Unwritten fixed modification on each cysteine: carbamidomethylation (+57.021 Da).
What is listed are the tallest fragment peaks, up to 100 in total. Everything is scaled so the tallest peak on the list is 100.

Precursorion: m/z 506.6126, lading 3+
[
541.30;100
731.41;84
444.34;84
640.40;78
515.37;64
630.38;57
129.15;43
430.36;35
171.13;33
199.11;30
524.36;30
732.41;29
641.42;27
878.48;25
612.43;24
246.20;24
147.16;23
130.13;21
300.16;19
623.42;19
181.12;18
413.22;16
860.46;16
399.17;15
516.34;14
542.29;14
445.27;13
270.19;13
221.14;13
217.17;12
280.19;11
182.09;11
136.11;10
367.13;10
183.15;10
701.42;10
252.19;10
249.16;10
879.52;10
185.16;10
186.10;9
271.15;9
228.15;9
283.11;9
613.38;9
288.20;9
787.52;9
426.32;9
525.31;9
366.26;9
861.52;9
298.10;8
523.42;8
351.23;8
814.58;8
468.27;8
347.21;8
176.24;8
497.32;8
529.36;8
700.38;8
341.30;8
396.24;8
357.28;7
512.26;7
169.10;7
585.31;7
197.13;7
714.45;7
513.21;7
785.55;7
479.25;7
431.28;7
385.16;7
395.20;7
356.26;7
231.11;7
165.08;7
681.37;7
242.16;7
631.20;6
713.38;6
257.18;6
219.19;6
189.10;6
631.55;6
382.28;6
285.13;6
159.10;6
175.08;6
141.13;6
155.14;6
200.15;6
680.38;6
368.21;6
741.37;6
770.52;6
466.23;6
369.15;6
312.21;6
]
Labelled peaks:
129.15,y1-H2O
147.16,y1
228.15,y2-H2O
242.16,b2
246.20,y2
347.21,y3
356.26,b3
366.26,y7(2+)
396.24,b4-NH3
413.22,b4
426.32,y4-H2O
444.34,y4
445.27,y4 13C
497.32,y5-H2O
515.37,y5
516.34,y5 13C
541.30,b5
542.29,b5 13C
612.43,a6 or y6-H2O
630.38,y6
631.20,y6 13C
640.40,b6
641.42,b6 13C
713.38,y7-H2O
731.41,y7
732.41,y7 13C
787.52,b7
878.48,y8
879.52,y8 13C
Sequences that fit:
1) KLNGQVFTDAPTVK (prob. 99%)
Chemical formula: C68H112N18O21 | Calculated monoisotopic mass: 1516.8249 Da | Intensity explained: 53% | Cleavages seen: 12 of 13 | Observed mass: 1516.816 Da | Order not shown by the fragments: K1-L2

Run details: Species of origin: Prymnesium parvum. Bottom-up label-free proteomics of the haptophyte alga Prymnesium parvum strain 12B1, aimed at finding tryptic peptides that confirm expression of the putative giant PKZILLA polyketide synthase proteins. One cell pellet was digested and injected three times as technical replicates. Recorded for this sample: strain: 12B1; material: lyophilized cell pellet; extract: tryptic peptides (urea/SDS lysate). The protease used was trypsin. Spectra were recorded on Orbitrap Fusion using HCD fragmentation. Fragments were measured at unit resolution, so match them within 0.5 m/z.